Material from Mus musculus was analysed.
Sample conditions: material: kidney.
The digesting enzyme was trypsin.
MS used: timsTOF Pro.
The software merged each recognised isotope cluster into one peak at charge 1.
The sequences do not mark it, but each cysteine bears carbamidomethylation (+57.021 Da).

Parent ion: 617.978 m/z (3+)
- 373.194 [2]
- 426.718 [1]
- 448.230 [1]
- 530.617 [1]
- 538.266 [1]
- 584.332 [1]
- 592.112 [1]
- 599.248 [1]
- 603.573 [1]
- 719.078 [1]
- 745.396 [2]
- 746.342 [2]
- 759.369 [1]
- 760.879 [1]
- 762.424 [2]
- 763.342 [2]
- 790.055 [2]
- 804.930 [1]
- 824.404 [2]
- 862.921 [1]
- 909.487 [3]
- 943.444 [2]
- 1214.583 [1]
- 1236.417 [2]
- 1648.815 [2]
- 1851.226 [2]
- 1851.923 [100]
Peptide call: GFQHCVK[+86.0368]FDFKPQK
Conf.: 35%
Not ruled out: none close
Measured neutral mass: 1850.912 Da
Explained peaks: 762.424 is y6+ | 909.487 is y7+ | 824.404 is y12++ | 943.444 is b7+ | 745.396 is y6-NH3+ | 373.194 is y6-NH3++ | 1851.923 is prec+